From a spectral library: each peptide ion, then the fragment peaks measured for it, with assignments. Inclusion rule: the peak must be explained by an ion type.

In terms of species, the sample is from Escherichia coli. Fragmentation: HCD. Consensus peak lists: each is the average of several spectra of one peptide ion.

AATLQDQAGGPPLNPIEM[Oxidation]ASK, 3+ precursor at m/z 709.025
147.113	11	y1
155.081	8	internal GP
173.092	4	internal AT
187.144	5	internal TL-CO
197.128	6	internal TL-H2O
200.103	18	internal QA
215.139	8	internal TL
226.118	16	b3-H2O
234.145	8	y2
242.150	8	internal LQ
244.129	19	b3
305.182	5	y3
308.198	5	internal PPL
329.218	5	a4
339.203	10	b4-H2O
357.215	6	b4
396.201	33	y7^2
452.217	12	y4
517.263	6	y5-CH4SO
574.818	14	y11-CH4SO^2
581.261	25	y5
606.817	41	y11^2
694.341	9	y6
727.397	44	y7-CH4SO
728.392	15	y7-CH4SO isotope
781.380	4	b8-H2O
791.395	100	y7
841.442	22	y8-CH4SO
842.433	8	y8-CH4SO isotope
895.428	23	b10-H2O
905.440	39	y8
913.434	53	b10
1051.575	15	y10-CH4SO
1115.568	28	y10
Certainty: secure

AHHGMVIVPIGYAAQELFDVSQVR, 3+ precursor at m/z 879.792
101.071	13	imm Q
102.055	19	imm E
120.081	32	imm F
136.076	36	imm Y
175.119	25	y1
183.149	18	internal PI-CO
211.144	10	internal PI
258.108	11	internal QE
268.165	22	internal PIG
274.187	12	y2
402.247	10	y3
423.226	13	b8^2
471.752	12	b9^2
489.277	36	y4
502.267	9	internal PIGYA
556.805	16	b11^2
588.347	33	y5
633.286	13	b6
638.339	20	b12^2
673.856	18	b13^2
703.373	41	y6
746.376	38	b7
837.923	11	b16^2
845.444	100	b8
850.441	68	y7
963.525	52	y8
1055.582	11	b10
1092.568	44	y9
1112.603	20	b11
1203.599	11	y10-NH3
1220.625	29	y10
1275.665	10	b12
1291.665	30	y11
1346.712	11	b13
1362.702	14	y12
Certainty: secure